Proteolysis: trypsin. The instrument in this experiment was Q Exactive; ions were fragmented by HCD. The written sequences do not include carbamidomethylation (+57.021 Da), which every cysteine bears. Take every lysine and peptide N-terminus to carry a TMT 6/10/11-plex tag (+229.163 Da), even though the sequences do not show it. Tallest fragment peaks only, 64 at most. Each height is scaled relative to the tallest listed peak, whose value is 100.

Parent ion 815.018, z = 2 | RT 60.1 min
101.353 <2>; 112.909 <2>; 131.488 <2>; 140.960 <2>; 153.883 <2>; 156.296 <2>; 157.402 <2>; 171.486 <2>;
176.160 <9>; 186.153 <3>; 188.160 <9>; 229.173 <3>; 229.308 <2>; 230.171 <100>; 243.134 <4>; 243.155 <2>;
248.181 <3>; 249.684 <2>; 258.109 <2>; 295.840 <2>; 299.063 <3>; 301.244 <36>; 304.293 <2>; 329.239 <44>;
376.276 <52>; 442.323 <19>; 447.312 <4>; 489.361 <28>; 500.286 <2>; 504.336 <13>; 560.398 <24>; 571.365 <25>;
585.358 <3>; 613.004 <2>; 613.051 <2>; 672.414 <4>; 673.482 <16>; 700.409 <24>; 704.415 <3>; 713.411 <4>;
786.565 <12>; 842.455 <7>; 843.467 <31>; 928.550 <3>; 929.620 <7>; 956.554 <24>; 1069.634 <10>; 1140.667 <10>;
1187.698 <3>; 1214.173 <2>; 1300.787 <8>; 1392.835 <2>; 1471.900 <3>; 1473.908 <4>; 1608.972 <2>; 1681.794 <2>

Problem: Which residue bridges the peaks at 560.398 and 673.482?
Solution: Taking the difference yields 113.084, in agreement with leucine or isoleucine (L/I), residue mass 113.084.

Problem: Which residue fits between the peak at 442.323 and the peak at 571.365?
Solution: Between the peaks lies a gap of 129.042, matching glutamate (E), for which the residue mass is 129.043.

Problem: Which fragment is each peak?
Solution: whole tag at 230.171, int. LE at 243.134, a1 at 301.244, b1 at 329.239, y1 at 376.276, b2 at 442.323, y2 at 489.361, y3 at 560.398, b3 at 571.365, y8-H2O++ at 585.358, a4 at 672.414, y4 at 673.482, b4 at 700.409, y5 at 786.565, b5 at 843.467, a6 at 928.550, y6 at 929.620, b6 at 956.554, b7 at 1069.634, b8 at 1140.667, y8 at 1187.698, y9 at 1300.787

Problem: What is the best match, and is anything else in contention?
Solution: VLEEE(+14.02)LLALK
Confidence in the match: 90%